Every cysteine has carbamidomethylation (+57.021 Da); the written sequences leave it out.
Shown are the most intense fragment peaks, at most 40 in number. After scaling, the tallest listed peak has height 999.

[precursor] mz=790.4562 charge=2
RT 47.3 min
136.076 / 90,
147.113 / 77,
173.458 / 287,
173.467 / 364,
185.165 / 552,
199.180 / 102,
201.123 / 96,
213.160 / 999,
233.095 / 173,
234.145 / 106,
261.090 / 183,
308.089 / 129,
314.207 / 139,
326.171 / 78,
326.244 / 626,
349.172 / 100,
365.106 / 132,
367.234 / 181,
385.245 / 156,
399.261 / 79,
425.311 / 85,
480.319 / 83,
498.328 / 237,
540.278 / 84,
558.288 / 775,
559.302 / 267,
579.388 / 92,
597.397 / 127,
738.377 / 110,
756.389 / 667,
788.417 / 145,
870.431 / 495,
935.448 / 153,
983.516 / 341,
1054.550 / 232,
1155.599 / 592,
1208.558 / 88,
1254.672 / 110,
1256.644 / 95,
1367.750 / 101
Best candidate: LVLVTAINPTPAGEGK (99%)
Modifications: none
Formula: C71H122N18O22
Precursor error: -0.2 ppm
Intensity explained: 68%
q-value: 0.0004
Neutral mass: 1578.898 Da
Residues whose order the peaks leave open: L1-V2, P9-T10, P11-G15
Peak annotations: y1 = 147.113; a2 = 185.165; int. VT = 201.123; b2 = 213.160; int. LVT = 314.207; b3 = 326.244; int. LVTA = 385.245; b4 = 425.311; y6-H2O = 540.278; y6 = 558.288; b6-H2O = 579.388; b6 = 597.397; y8-H2O = 738.377; y8 = 756.389; y9 = 870.431; y10 = 983.516; y11 = 1054.550; y12 = 1155.599; y13 = 1254.672; y14 = 1367.750

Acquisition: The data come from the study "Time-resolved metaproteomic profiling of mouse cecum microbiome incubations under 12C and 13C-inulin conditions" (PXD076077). The protease here was trypsin. The peptide ions were fragmented by HCD; the mass spectrometer was Orbitrap Fusion.